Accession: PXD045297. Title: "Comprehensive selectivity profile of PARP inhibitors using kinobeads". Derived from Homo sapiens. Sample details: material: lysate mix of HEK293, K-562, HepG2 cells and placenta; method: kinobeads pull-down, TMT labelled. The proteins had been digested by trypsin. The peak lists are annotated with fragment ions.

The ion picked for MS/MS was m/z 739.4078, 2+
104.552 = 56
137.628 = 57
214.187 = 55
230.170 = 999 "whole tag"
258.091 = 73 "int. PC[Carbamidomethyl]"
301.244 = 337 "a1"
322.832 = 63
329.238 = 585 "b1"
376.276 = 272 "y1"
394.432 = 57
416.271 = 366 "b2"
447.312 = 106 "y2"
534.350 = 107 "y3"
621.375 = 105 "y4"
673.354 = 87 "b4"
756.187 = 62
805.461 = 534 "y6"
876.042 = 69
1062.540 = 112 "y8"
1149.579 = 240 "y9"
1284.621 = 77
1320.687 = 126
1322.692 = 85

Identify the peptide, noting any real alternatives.
1. [TMT6plex]-VSPC[Carbamidomethyl]PSSSAK[TMT6plex]: almost certain, 99%

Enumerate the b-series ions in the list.
b1, b2 and b4.